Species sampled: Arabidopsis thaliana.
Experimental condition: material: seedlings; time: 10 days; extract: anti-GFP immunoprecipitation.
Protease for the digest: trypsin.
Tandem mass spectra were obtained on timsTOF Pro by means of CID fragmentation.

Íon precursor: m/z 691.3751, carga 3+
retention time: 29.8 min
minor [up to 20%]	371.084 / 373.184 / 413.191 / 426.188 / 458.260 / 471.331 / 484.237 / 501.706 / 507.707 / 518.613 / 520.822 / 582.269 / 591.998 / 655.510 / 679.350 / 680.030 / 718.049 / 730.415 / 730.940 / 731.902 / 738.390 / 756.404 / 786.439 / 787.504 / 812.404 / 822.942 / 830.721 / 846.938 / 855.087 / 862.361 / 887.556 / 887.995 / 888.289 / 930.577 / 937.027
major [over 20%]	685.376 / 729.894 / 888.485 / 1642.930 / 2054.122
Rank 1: QAVMAIGVDEQPSKETLKK (probable)
Modified residues: none | Elemental formula: C89H154N24O30S | Mass error: +2.5 ppm | Intensity explained: 36% | Backbone bonds with an ion: 6 of 18 | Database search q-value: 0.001 | Neutral mass: 2071.103 Da | Order not fixed by the main ion series: Q1-A2, G7-Q11, P12-K19
Peak identities: 930.577 (y8); 729.894 (y13 2+); 786.439 (y14 2+); 1642.930 (y15); 591.998 (y16 3+); 937.027 (y17 2+); 471.331 (y4-H2O); 520.822 (y9-H2O 2+); 413.191 (b4-NH3); 484.237 (b5-NH3); 685.376 (precursor-H2O 3+)